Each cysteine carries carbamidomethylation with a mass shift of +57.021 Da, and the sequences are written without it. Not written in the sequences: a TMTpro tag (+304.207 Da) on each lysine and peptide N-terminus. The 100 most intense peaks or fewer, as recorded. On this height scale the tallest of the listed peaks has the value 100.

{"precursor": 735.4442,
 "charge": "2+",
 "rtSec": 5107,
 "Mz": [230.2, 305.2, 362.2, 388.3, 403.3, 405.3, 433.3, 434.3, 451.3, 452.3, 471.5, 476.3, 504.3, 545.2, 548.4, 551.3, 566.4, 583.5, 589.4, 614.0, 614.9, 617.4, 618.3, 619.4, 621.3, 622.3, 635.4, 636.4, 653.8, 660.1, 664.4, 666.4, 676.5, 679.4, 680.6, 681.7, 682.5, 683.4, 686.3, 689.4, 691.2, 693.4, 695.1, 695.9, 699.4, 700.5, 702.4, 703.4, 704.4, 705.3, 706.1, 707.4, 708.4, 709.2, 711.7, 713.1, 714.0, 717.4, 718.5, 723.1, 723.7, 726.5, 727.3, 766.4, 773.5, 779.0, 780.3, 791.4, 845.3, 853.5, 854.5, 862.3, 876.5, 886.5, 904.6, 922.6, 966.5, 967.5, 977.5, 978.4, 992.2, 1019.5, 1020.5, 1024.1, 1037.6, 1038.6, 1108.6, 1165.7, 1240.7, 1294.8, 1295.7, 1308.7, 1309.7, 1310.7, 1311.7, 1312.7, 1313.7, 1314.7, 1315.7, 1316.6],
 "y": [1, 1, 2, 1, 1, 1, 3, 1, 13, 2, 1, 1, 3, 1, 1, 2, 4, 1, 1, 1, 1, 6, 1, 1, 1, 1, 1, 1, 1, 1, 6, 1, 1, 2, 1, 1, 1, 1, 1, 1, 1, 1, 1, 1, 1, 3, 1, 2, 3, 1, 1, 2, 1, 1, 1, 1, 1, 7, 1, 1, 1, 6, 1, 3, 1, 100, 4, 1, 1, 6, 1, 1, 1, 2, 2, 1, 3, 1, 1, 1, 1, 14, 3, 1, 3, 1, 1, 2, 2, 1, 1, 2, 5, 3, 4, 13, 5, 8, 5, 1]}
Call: GAALSSLDK
Match probability: 99%
Also possible: n/a
PTMs: only the fixed ones | Molecular formula: C52[13C]14H114N12[15N]4O20 | Calculated monoisotopic mass: 1468.8746 Da | Mass error: -0.5 ppm | Share of listed intensity explained: 25% | Bonds covered: 6 of 8 | Organism: Homo sapiens | Neutral mass: 1468.874 Da | Residues the ladder does not order: G1-A2, S6-L7
Peak annotations: 451.3 is y1 +K | 566.4 is y2 +D | 766.4 is y4 +SL | 853.5 is y5 +S | 966.5 is y6 +L | 1037.6 is y7 +A | 504.3 is b3 +GAA | 617.4 is b4 +L | 704.4 is b5 +S | 904.6 is b7 +SL | 1019.5 is b8 +D | 886.5 is b7-H2O | 726.5 is prec-H2O^2 | 452.3 is y1 isotope | 618.3 is b4 isotope | 705.3 is b5 isotope | 854.5 is y5 isotope | 967.5 is y6 isotope | 1038.6 is y7 isotope

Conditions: Material from Homo sapiens was analysed. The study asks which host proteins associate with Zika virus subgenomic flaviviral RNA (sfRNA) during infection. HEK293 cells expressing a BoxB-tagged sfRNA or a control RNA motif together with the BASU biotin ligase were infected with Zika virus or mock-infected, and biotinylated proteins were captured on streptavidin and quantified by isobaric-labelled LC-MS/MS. Biotin-labelled proteins captured on streptavidin magnetic beads, eluted by boiling, digested, TMT labelled, peptides fractionated; LC-MS/MS on Q Exactive Orbitrap. Recorded for this sample: strain: HEK293; material: streptavidin pulldown of cell lysate; extract: biotinylated proteins (BASU proximity labelling, streptavidin enrichment); mixed conditions: ZIKV sfRNA-BoxB or control RNA motif, Zika virus or mock infection. Digested with trypsin. Recorded with CID fragmentation (instrument: Q Exactive HF). Fragment masses are of low resolution, good to about 0.5 m/z.